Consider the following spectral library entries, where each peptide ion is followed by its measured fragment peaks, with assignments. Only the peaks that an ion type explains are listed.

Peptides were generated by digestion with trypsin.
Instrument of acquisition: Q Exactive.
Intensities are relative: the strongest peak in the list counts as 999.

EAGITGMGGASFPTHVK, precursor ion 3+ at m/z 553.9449
110.072(276) [Imm-H]  120.081(659) [Imm-F]  129.103(196) [y1-H2O]  131.082(43) [internal TG-CO]  141.066(39) [internal TG-H2O]  143.118(592) [internal GI-CO]  147.113(165) [y1]  159.076(112) [internal TG]  161.074(85) [internal GM-CO]  171.113(132) [internal GI]
173.092(263) [a2]  183.076(342) [b2-H2O]  186.088(24) [internal GGA]  189.070(111) [internal GM]  197.129(36) [internal IT-H2O]  198.087(72) [internal GAS-H2O]  199.107(23) [internal PT]  201.088(49) [b2]  209.142(23) [internal HV-CO]  215.139(53) [internal IT]
216.097(47) [internal GAS]  237.136(96) [internal HV]  240.097(32) [b3-H2O]  246.091(85) [internal GMG]  246.182(113) [y2]  258.109(102) [b3]  272.161(78) [internal GIT]  291.174(117) [y5++]  318.157(50) [internal PTH-H2O]  336.167(117) [internal PTH]
343.198(41) [internal AGIT]  353.182(36) [b4-H2O]  383.240(219) [y3]  435.234(155) [y8-NH3++]  454.230(178) [b5-H2O]  483.235(40) [internal FPTH]  484.286(48) [y4]  529.262(35) [b6]  563.325(36) [y5-H2O]  581.341(999) [y5]
728.401(135) [y6]  815.437(425) [y7]  886.464(46) [y8]  943.499(128) [y9]  1000.526(353) [y10]
How sure: 99%

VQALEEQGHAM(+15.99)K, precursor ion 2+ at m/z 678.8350
101.071(98) [Imm-Q]  102.056(39) [Imm-E]  110.072(56) [Imm-H]  129.103(273) [y1-H2O]  130.086(104) [y1-NH3]  147.113(116) [y1]  157.134(137) [internal AL-CO]  172.108(51) [internal QA-CO]  185.129(93) [internal AL]  200.103(101) [internal QA]
200.140(89) [a2]  211.108(305) [b2-NH3]  228.135(999) [b2]  243.133(49) [internal LE]  259.093(30) [internal EE]  282.146(22) [b3-NH3]  299.173(501) [b3]  413.160(39) [internal GHAM(+15.99)]  485.218(105) [y4-NH3]  559.269(275) [y5]
620.294(45) [y11-H2O++]  670.299(237) [y6-NH3]  687.328(50) [y6]  798.354(168) [y7-H2O]  816.363(57) [y7]  927.395(143) [y8-H2O]  945.410(180) [y8]  1058.494(46) [y9]  1129.527(195) [y10]
How sure: 90%
Competing matches: VQALEEQGH(+15.99)AMK, 10%

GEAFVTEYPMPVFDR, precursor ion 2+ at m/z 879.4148
104.053(23) [Imm-M]  120.081(461) [Imm-F]  136.076(122) [Imm-Y]  159.077(122) [a2]  169.134(65) [internal PV-CO]  173.091(30) [internal EA-CO]  175.119(398) [y1]  183.114(27) [internal VT-H2O]  187.072(520) [b2]  191.118(113) [internal AF-CO]
197.129(121) [internal PV]  201.087(76) [internal EA]  201.105(32) [internal PM-CO]  201.123(33) [internal VT]  213.088(38) [internal TE-H2O]  219.114(124) [internal AF]  229.100(41) [internal PM]  230.115(18) [a3]  231.098(87) [internal TE]  240.099(25) [b3-H2O]
258.109(577) [b3]  290.146(23) [y2]  344.199(36) [internal PVF]  377.182(100) [a4]  405.178(31) [b4]  420.187(25) [y3-NH3]  459.225(118) [internal PVFD]  536.279(22) [y4]  616.310(127) [y5-NH3]  633.336(139) [y5]
844.404(48) [y7-NH3]  861.431(999) [y7]  1024.489(556) [y8]  1153.532(234) [y9]  1254.585(711) [y10]  1353.643(243) [y11]
How sure: 99%

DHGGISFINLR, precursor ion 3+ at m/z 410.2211
110.072(127) [Imm-H]  112.087(34) [Imm-R-NH3]  120.081(999) [Imm-F]  158.094(41) [y1-NH3]  173.129(28) [internal IS-CO]  175.119(257) [y1]  183.113(54) [internal IS-H2O]  200.141(75) [internal IN-CO]  201.124(33) [internal IS]  207.114(83) [internal SF-CO]
225.099(24) [a2]  228.136(37) [internal IN]  235.107(23) [internal SF]  253.094(231) [b2]  271.178(42) [y2-NH3]  288.205(76) [y2]  292.106(15) [b3-H2O]  310.116(85) [b3]  349.127(25) [b4-H2O]  367.138(219) [b4]
385.219(82) [y3-NH3]  402.246(314) [y3]  452.226(42) [a5]  480.220(64) [b5]  515.333(256) [y4]  549.242(111) [b6-H2O]  567.252(25) [b6]
How sure: 99%

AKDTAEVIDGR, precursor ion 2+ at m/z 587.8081
175.119(121) [y1]  200.140(131) [b2]  232.141(554) [y2]  302.135(51) [internal TAE]  315.165(91) [b3]  347.170(70) [y3]  460.253(91) [y4]  559.320(147) [y5]  688.354(281) [y6]  759.402(171) [y7]
860.449(215) [y8]  975.466(999) [y9]
How sure: 99%

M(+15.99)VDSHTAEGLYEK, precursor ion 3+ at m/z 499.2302
101.108(26) [Imm-K]  102.055(283) [Imm-E]  110.072(337) [Imm-H]  129.102(620) [y1-H2O]  130.086(485) [y1-NH3]  136.076(999) [Imm-Y]  147.113(644) [y1]  183.113(554) [b2-CH4SO]  211.108(30) [y3-H2O++]  219.116(230) [a2]
247.109(28) [b2]  258.107(25) [internal AEG]  258.145(223) [y2-H2O]  276.155(154) [y2]  300.155(27) [internal EGL]  439.220(234) [y3]  515.256(38) [y9-H2O++]  609.325(132) [y5]  720.355(29) [y6-H2O]  738.363(48) [y6]
809.398(155) [y7]  880.376(291) [b9-CH4SO]  910.450(38) [y8]
How sure: 99%